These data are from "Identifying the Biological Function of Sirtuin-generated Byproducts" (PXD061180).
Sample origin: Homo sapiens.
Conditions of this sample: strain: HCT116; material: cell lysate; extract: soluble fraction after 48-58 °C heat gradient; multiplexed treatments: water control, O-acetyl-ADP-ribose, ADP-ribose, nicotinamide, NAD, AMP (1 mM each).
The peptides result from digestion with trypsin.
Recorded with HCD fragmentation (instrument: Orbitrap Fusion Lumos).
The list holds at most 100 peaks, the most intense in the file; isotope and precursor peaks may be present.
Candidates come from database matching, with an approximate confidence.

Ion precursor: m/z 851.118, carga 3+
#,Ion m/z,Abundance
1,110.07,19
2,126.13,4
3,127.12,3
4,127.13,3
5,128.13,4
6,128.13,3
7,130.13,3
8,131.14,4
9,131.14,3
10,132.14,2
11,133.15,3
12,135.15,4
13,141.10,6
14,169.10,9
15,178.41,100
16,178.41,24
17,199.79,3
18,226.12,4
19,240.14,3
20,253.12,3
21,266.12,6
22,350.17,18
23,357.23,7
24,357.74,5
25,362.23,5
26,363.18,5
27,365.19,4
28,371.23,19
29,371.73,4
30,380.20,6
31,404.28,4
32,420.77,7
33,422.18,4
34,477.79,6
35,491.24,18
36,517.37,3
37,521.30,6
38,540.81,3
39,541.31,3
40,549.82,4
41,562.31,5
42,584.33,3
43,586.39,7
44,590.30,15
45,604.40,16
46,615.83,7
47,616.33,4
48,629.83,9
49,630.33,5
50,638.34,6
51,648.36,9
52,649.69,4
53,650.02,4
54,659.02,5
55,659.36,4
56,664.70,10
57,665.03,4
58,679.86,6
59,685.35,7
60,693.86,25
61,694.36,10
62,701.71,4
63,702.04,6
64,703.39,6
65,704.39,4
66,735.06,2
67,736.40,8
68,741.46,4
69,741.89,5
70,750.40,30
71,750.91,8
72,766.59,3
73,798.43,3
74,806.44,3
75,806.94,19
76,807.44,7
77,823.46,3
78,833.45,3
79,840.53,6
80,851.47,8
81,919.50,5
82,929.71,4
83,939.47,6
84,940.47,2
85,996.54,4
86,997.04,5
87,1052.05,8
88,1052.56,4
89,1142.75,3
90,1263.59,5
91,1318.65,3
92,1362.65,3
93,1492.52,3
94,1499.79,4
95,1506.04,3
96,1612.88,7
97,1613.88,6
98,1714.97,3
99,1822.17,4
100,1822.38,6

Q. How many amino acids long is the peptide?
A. Its length is 20 residues.

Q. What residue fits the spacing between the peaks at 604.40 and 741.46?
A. The spacing comes out at 137.06. That corresponds to histidine (H), residue mass 137.06.

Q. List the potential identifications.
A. [+304.2071]-VLSHVNSGC[+57.0215]QLLPQHQVPAY 0.99

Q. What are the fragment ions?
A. 110.07 = imm(H), 126.13 = tag reporter, 127.12 = tag reporter, 127.13 = tag reporter, 128.13 = tag reporter, 128.13 = tag reporter, 130.13 = tag reporter, 131.14 = tag reporter, 131.14 = tag reporter, 132.14 = tag reporter, 133.15 = tag reporter, 135.15 = tag reporter, 141.10 = int(PA-CO), 169.10 = int(PA), 226.12 = int(PQ), 253.12 = y2, 266.12 = int(QH), 350.17 = y3, 362.23 = b4-H2O 2+, 363.18 = int(PQH), 365.19 = int(HQV), 371.23 = b4 2+, 371.73 = b4 2+ 13C, 404.28 = b1, 420.77 = b5 2+, 477.79 = b6 2+, 491.24 = int(PQHQ), 517.37 = b2, 521.30 = b7 2+, 540.81 = b8-H2O 2+, 541.31 = b8-H2O 2+ 13C, 549.82 = b8 2+, 586.39 = b3-H2O, 590.30 = int(PQHQV), 604.40 = b3, 629.83 = b9 2+, 630.33 = b9 2+ 13C, 685.35 = b10-NH3 2+, 693.86 = b10 2+, 694.36 = b10 2+ 13C, 741.46 = b4, 741.89 = b11-NH3 2+, 750.40 = b11 2+, 750.91 = b11 2+ 13C, 798.43 = b12-NH3 2+, 806.94 = b12 2+, 807.44 = b12 2+ 13C, 840.53 = b5, 919.50 = b14 2+, 939.47 = y8, 940.47 = y8 13C, 1052.05 = b16 2+, 1052.56 = b16 2+ 13C, 1499.79 = b11, 1612.88 = b12, 1613.88 = b12 13C

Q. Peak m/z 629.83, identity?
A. The annotation at m/z 629.83 is b9 2+, which stands for the first 9 residues (VLSHVNSGC), charge 2+.

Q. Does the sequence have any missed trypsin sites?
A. None present.